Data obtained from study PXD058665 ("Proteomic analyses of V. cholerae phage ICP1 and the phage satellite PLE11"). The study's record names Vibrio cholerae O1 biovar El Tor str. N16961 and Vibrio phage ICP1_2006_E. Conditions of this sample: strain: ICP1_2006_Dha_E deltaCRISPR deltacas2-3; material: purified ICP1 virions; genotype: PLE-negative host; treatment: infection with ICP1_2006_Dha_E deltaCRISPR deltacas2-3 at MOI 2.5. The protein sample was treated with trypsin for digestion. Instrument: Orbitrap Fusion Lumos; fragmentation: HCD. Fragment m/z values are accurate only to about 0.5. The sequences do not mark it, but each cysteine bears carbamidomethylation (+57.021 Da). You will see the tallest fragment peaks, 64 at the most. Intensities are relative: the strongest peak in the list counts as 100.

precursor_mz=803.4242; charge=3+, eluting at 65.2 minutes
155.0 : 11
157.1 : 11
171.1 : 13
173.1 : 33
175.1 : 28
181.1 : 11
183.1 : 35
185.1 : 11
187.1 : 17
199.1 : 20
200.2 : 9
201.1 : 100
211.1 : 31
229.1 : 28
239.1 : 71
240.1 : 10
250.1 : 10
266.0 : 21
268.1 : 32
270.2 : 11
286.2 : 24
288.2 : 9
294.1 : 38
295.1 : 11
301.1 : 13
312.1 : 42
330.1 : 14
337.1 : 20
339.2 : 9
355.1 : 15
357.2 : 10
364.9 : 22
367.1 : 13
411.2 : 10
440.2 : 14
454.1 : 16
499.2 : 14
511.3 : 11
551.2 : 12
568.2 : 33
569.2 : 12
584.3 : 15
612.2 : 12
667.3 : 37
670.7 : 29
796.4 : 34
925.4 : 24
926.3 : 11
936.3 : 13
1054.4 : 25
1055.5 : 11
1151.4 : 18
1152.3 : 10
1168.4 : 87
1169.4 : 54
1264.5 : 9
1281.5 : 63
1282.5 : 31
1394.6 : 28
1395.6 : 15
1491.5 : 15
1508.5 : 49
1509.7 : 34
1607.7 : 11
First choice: EVTVSPTSVNLINEEEVGAHKR
Match probability: 0.99
Runners-up: n/a
Mods: none
Formula: C102H170N30O37
Calculated monoisotopic mass: 2407.2343 Da
Error: +6.8 ppm
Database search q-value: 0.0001
Ions assigned:
- y1 +R, 175.1
- y3 +HK, 440.2
- y4 +A, 511.3
- y5 +G, 568.2
- y6 +V, 667.3
- y7 +E, 796.4
- y8 +E, 925.4
- y9 +E, 1054.4
- y10 +N, 1168.4
- y11 +I, 1281.5
- y12 +L, 1394.6
- y13 +N, 1508.5
- y14 +V, 1607.7
- b2 +EV, 229.1
- b3 +T, 330.1
- y2-NH3, 286.2
- y5-NH3, 551.2
- y10-NH3, 1151.4
- b2-H2O, 211.1
- b3-H2O, 312.1
- b4-H2O, 411.2
- a2, 201.1
- y5 M+1, 569.2
- y8 M+1, 926.3
- y9 M+1, 1055.5
- y10-NH3 M+1, 1152.3
- y10 M+1, 1169.4
- y11 M+1, 1282.5
- y12 M+1, 1395.6
- y13 M+1, 1509.7